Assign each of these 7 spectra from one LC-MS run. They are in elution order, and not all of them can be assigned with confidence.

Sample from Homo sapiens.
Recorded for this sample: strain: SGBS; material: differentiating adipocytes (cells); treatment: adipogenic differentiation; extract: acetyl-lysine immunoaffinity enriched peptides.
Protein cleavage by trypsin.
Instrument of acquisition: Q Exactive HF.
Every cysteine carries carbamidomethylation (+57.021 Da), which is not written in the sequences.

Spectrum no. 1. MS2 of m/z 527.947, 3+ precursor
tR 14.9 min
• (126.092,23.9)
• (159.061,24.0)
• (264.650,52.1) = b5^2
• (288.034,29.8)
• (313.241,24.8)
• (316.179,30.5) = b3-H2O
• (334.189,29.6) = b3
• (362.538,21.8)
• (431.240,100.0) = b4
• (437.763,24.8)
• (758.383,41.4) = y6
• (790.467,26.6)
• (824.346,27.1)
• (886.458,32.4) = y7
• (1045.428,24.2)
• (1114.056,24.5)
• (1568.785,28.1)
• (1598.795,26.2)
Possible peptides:
1. HPVPPPAQNQNQVR	0.90
Mods: none | Monoisotopic mass: 1580.8172 Da | Specificity: one end was not made by the enzyme

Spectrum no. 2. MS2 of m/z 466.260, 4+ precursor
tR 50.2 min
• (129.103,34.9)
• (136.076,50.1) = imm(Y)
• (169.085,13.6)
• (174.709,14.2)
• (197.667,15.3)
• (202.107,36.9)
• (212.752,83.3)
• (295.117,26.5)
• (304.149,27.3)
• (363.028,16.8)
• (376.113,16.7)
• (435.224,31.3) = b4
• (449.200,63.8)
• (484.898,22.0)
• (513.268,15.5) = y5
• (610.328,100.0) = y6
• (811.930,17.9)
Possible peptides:
1. ITGYIIKYEK[+42.0106]PGSPPR isolated at M+1	0.25
2. ITGYIIK[+42.0106]YEKPGSPPR isolated at M+1	0.10
3. another sequence or form	0.65

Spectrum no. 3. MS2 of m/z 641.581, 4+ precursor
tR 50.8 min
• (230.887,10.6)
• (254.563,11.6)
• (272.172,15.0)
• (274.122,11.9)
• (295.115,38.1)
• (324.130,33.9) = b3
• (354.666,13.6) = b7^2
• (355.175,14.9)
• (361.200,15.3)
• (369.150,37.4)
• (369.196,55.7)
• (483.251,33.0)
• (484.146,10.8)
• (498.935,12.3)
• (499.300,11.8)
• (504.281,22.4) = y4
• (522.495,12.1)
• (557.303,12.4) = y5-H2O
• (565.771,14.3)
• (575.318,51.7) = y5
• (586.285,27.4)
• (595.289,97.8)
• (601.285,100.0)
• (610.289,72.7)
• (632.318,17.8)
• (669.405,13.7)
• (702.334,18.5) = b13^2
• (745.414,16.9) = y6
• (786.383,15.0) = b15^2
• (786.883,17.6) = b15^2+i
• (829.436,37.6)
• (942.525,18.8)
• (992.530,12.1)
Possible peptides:
1. EGHPVTSEPSRPEPAVFK[+42.0106]ATLDR isolated at M+1	0.90
Mods: acetylation on K18 | Monoisotopic mass: 2561.2874 Da

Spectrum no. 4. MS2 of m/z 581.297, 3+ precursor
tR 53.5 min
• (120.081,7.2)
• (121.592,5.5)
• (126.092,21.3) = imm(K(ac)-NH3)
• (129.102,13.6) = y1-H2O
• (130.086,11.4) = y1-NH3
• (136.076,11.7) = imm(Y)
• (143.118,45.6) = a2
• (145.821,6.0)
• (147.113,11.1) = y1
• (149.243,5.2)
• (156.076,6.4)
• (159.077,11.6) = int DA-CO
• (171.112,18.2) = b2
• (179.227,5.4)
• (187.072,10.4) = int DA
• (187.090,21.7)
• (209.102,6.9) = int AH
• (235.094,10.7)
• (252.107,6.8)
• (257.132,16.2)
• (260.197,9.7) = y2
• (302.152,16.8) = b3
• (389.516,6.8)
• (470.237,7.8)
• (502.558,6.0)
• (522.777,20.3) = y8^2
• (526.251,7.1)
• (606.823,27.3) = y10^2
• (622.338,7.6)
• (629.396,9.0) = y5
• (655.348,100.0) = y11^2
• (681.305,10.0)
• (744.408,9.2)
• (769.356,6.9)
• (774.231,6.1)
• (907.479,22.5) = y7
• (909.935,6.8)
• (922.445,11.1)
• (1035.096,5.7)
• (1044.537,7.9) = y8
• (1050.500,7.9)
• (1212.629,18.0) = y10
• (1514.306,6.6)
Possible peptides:
1. GLMMPPAHYDAK[+42.0106]QLK	0.99
Mods: acetylation on K12 | Monoisotopic mass: 1740.8691 Da | Specificity: one end was not made by the enzyme

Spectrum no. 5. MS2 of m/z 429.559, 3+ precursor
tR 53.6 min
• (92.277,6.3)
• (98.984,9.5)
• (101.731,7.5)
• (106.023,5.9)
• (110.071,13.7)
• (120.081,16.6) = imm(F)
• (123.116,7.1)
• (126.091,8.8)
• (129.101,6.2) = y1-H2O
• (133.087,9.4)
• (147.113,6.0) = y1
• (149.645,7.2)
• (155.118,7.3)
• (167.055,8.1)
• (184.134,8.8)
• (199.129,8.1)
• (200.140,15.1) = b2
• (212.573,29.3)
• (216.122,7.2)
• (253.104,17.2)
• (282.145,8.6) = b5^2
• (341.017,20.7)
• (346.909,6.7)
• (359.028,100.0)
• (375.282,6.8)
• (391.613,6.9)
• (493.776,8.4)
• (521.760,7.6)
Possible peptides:
1. KATDFDVLSYK	0.55
2. another sequence or form	0.45

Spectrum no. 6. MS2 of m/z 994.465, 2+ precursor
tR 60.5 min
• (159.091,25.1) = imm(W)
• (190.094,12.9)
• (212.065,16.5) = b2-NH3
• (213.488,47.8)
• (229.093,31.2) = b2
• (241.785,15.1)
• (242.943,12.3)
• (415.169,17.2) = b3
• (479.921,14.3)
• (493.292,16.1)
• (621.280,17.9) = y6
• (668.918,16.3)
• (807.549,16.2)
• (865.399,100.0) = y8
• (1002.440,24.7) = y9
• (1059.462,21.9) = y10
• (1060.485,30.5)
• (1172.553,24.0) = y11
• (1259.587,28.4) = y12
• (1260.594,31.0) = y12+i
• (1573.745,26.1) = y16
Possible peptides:
1. NNWGGSLSLGHPFGATGCR	0.90
Mods: only the fixed ones | Monoisotopic mass: 1986.9119 Da | Specificity: one end was not made by the enzyme

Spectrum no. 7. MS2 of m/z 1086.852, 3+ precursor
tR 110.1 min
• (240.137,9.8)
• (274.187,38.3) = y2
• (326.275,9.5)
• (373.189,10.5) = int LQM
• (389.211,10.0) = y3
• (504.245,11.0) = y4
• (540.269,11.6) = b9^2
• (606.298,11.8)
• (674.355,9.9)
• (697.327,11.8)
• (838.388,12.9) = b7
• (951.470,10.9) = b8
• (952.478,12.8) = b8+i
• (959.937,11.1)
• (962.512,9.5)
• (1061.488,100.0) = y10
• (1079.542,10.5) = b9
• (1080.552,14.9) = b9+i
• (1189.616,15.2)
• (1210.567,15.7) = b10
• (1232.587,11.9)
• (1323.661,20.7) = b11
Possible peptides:
1. DVMQNHLLQMLCLVAMEK[+42.0106]PASTNSDDVR isolated at M+1	0.90
Mods: acetylation on K18 | Monoisotopic mass: 3256.5349 Da